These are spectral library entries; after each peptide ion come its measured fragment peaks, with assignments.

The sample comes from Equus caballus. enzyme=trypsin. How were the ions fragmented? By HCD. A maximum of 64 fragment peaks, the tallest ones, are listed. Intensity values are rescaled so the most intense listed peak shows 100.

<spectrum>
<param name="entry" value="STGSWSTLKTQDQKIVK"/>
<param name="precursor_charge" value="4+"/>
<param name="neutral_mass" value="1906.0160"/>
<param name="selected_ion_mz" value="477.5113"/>
<ms2>
<Peak peak_mz="143.082" intensity="37"/>
<Peak peak_mz="143.118" intensity="6"/>
<Peak peak_mz="145.061" intensity="8" ann="GS internal"/>
<Peak peak_mz="147.113" intensity="28" ann="y1+"/>
<Peak peak_mz="155.082" intensity="6"/>
<Peak peak_mz="158.060" intensity="6"/>
<Peak peak_mz="158.093" intensity="6"/>
<Peak peak_mz="159.077" intensity="5" ann="TG internal"/>
<Peak peak_mz="159.092" intensity="100" ann="imm W"/>
<Peak peak_mz="161.092" intensity="36" ann="a2+"/>
<Peak peak_mz="169.133" intensity="5"/>
<Peak peak_mz="170.060" intensity="7"/>
<Peak peak_mz="171.076" intensity="16" ann="b2-H2O+"/>
<Peak peak_mz="173.129" intensity="5"/>
<Peak peak_mz="175.119" intensity="28"/>
<Peak peak_mz="187.087" intensity="12"/>
<Peak peak_mz="187.144" intensity="57" ann="TL-CO internal"/>
<Peak peak_mz="189.087" intensity="27" ann="b2+"/>
<Peak peak_mz="191.118" intensity="14"/>
<Peak peak_mz="199.181" intensity="6"/>
<Peak peak_mz="211.087" intensity="5"/>
<Peak peak_mz="215.139" intensity="9" ann="TL internal"/>
<Peak peak_mz="239.151" intensity="9"/>
<Peak peak_mz="240.134" intensity="9"/>
<Peak peak_mz="242.185" intensity="8" ann="LK internal"/>
<Peak peak_mz="246.125" intensity="13" ann="SW-CO internal"/>
<Peak peak_mz="246.181" intensity="17" ann="y2+"/>
<Peak peak_mz="249.160" intensity="9"/>
<Peak peak_mz="274.119" intensity="10" ann="SW internal"/>
<Peak peak_mz="284.161" intensity="6"/>
<Peak peak_mz="299.699" intensity="8" ann="y5-NH3++"/>
<Peak peak_mz="313.129" intensity="7"/>
<Peak peak_mz="329.703" intensity="14"/>
<Peak peak_mz="359.265" intensity="7" ann="y3+"/>
<Peak peak_mz="373.254" intensity="8"/>
<Peak peak_mz="425.214" intensity="5"/>
<Peak peak_mz="488.283" intensity="6"/>
<Peak peak_mz="524.281" intensity="7"/>
<Peak peak_mz="544.330" intensity="12" ann="y9++"/>
<Peak peak_mz="558.300" intensity="5"/>
<Peak peak_mz="598.822" intensity="6"/>
<Peak peak_mz="600.875" intensity="8" ann="y10++"/>
<Peak peak_mz="607.829" intensity="31"/>
<Peak peak_mz="615.419" intensity="9" ann="y5+"/>
<Peak peak_mz="651.391" intensity="9" ann="y11++"/>
<Peak peak_mz="652.342" intensity="6"/>
<Peak peak_mz="653.346" intensity="6"/>
<Peak peak_mz="665.387" intensity="13"/>
<Peak peak_mz="678.451" intensity="5"/>
<Peak peak_mz="681.367" intensity="11"/>
<Peak peak_mz="685.361" intensity="8"/>
<Peak peak_mz="694.910" intensity="21" ann="y12++"/>
<Peak peak_mz="695.904" intensity="5"/>
<Peak peak_mz="696.373" intensity="6"/>
<Peak peak_mz="714.382" intensity="9"/>
<Peak peak_mz="730.446" intensity="7" ann="y6+"/>
<Peak peak_mz="771.403" intensity="7"/>
<Peak peak_mz="813.448" intensity="6"/>
<Peak peak_mz="824.458" intensity="6"/>
<Peak peak_mz="893.445" intensity="8"/>
<Peak peak_mz="894.454" intensity="8"/>
<Peak peak_mz="941.510" intensity="5"/>
<Peak peak_mz="959.558" intensity="24" ann="y8+"/>
<Peak peak_mz="1087.650" intensity="8" ann="y9+"/>
</ms2>
</spectrum>
Assignment confidence: near certain

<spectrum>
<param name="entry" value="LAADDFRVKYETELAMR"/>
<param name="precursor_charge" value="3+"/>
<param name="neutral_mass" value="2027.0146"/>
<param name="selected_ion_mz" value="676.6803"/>
<ms2>
<Peak peak_mz="141.102" intensity="5"/>
<Peak peak_mz="143.118" intensity="5"/>
<Peak peak_mz="147.113" intensity="8"/>
<Peak peak_mz="154.097" intensity="6"/>
<Peak peak_mz="155.082" intensity="14"/>
<Peak peak_mz="157.134" intensity="69" ann="a2+"/>
<Peak peak_mz="158.092" intensity="6" ann="y1-NH3+"/>
<Peak peak_mz="159.092" intensity="7"/>
<Peak peak_mz="159.113" intensity="3"/>
<Peak peak_mz="169.097" intensity="8"/>
<Peak peak_mz="171.113" intensity="5"/>
<Peak peak_mz="172.108" intensity="8"/>
<Peak peak_mz="173.129" intensity="15"/>
<Peak peak_mz="175.119" intensity="37" ann="y1+"/>
<Peak peak_mz="182.093" intensity="7"/>
<Peak peak_mz="185.129" intensity="53" ann="b2+"/>
<Peak peak_mz="201.124" intensity="6"/>
<Peak peak_mz="212.104" intensity="6"/>
<Peak peak_mz="215.140" intensity="6"/>
<Peak peak_mz="244.167" intensity="5"/>
<Peak peak_mz="260.198" intensity="7"/>
<Peak peak_mz="283.177" intensity="6"/>
<Peak peak_mz="287.150" intensity="7"/>
<Peak peak_mz="289.133" intensity="7" ann="y2-NH3+"/>
<Peak peak_mz="293.114" intensity="5" ann="YE internal"/>
<Peak peak_mz="302.099" intensity="4" ann="ADD internal"/>
<Peak peak_mz="306.158" intensity="5" ann="y2+"/>
<Peak peak_mz="377.196" intensity="11" ann="y3+"/>
<Peak peak_mz="428.289" intensity="10"/>
<Peak peak_mz="490.281" intensity="28" ann="y4+"/>
<Peak peak_mz="531.340" intensity="7" ann="FRVK internal"/>
<Peak peak_mz="582.325" intensity="6"/>
<Peak peak_mz="605.269" intensity="7"/>
<Peak peak_mz="619.325" intensity="10" ann="y5+"/>
<Peak peak_mz="698.375" intensity="7" ann="y11++"/>
<Peak peak_mz="720.372" intensity="32" ann="y6+"/>
<Peak peak_mz="745.386" intensity="6"/>
<Peak peak_mz="761.392" intensity="6" ann="a7+"/>
<Peak peak_mz="763.398" intensity="11" ann="y12-NH3++"/>
<Peak peak_mz="771.910" intensity="100" ann="y12++"/>
<Peak peak_mz="789.395" intensity="5" ann="b7+"/>
<Peak peak_mz="823.442" intensity="5"/>
<Peak peak_mz="824.933" intensity="6"/>
<Peak peak_mz="825.437" intensity="8"/>
<Peak peak_mz="829.423" intensity="30" ann="y13++"/>
<Peak peak_mz="831.403" intensity="6" ann="y7-H2O+"/>
<Peak peak_mz="832.426" intensity="9"/>
<Peak peak_mz="849.417" intensity="16" ann="y7+"/>
<Peak peak_mz="886.939" intensity="24" ann="y14++"/>
<Peak peak_mz="903.469" intensity="6"/>
<Peak peak_mz="906.487" intensity="3"/>
<Peak peak_mz="913.457" intensity="7" ann="y15-H2O++"/>
<Peak peak_mz="913.950" intensity="10" ann="y15-NH3++"/>
<Peak peak_mz="922.456" intensity="81" ann="y15++"/>
<Peak peak_mz="948.967" intensity="8" ann="y16-H2O++"/>
<Peak peak_mz="950.466" intensity="6"/>
<Peak peak_mz="957.973" intensity="73" ann="y16++"/>
<Peak peak_mz="1012.480" intensity="22" ann="y8+"/>
<Peak peak_mz="1016.544" intensity="5"/>
<Peak peak_mz="1053.526" intensity="6"/>
<Peak peak_mz="1124.541" intensity="5"/>
<Peak peak_mz="1140.577" intensity="12" ann="y9+"/>
<Peak peak_mz="1221.597" intensity="5"/>
<Peak peak_mz="1239.647" intensity="10" ann="y10+"/>
</ms2>
</spectrum>
Assignment confidence: near certain